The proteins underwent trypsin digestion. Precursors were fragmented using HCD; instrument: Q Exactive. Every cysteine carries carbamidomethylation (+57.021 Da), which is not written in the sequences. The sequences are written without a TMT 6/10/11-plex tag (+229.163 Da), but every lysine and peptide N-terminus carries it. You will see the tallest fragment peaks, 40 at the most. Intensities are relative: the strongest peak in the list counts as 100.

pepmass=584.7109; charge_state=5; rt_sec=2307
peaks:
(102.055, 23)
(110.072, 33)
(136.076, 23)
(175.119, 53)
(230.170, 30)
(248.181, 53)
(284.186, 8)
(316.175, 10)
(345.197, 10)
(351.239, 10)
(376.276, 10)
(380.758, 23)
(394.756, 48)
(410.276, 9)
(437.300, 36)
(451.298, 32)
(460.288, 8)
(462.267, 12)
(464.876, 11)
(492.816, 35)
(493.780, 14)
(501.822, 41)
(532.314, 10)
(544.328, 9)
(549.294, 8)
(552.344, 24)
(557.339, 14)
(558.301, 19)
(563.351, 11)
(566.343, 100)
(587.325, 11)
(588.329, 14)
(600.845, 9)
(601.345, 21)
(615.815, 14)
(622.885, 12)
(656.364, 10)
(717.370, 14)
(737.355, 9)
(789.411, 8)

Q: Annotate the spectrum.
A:
175.12: y1 +R
316.18: y4++ +YHR
493.78: y7++ +LLE
558.30: y8++ +E
615.82: y9++ +D
737.36: y11++ +NE
351.24: b2++ +KN
394.76: b3++ +S
451.30: b4++ +I
501.82: b5++ +T
566.34: b6++ +E
622.89: b7++ +I
549.29: y8-H2O++
492.82: b5-H2O++
557.34: b6-H2O++
102.06: imm(E)
110.07: imm(H)
136.08: imm(Y)
230.17: tag ion

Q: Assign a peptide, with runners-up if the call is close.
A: KNSITEISDNEDELLEYHRR
Probability: 0.99

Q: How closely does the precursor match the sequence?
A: Taking 584.7101 as the calculated m/z, the error equals +1.4 ppm.

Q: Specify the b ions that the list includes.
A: b2, b3, b4, b5, b6 and b7.